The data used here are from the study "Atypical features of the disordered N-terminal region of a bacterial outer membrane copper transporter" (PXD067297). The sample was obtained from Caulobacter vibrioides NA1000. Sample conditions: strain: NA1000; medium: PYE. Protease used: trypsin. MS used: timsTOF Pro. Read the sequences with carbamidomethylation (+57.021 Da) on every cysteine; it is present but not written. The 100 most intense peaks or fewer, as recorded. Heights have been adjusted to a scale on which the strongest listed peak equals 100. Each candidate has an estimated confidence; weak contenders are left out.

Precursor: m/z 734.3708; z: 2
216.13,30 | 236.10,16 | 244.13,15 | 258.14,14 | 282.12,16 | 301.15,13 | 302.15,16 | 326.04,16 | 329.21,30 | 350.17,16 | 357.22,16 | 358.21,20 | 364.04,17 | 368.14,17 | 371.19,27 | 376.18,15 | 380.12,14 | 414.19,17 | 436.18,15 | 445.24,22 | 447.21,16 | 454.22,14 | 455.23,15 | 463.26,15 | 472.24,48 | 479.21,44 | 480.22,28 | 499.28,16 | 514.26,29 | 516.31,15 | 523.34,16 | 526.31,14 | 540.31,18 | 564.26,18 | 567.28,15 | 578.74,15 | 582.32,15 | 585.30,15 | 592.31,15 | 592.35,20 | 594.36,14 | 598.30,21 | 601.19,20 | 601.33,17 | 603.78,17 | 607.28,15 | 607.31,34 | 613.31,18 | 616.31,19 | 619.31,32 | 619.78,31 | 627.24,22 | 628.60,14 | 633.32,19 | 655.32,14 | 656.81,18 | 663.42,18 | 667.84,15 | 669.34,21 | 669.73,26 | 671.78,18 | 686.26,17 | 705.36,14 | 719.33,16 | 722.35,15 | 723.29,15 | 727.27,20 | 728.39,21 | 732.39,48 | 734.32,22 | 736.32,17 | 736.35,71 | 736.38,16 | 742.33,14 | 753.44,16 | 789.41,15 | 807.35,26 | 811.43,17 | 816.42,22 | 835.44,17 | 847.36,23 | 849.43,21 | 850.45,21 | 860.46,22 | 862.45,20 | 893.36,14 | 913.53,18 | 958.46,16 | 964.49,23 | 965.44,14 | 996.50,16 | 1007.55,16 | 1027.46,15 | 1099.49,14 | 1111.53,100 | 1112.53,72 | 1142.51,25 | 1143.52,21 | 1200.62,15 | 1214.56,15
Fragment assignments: 479.21 is y4; 607.31 is y5 +K; 736.35 is y6 +E; 849.43 is y7 +L; 996.50 is y8 +F; 1111.53 is y9 +D; 244.13 is b3 +SGV; 357.22 is b4 +I; 472.24 is b5 +D; 619.31 is b6 +F; 732.39 is b7 +L; 719.33 is y6-17; 454.22 is b5-18; 216.13 is a3; 329.21 is a4; 1112.53 is y9 M+1
Interpretation: SGVIDFLEKPFSE (confidence 99%)
PTMs: none; Mass error: -1.5 ppm; Intensity explained: 29%; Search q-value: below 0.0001; From protein: Two-component response regulator FixJ (fixJ, A0A0H3C6K9); Residues: 97-109; Order not shown by the fragments: S1-V3, P10-E13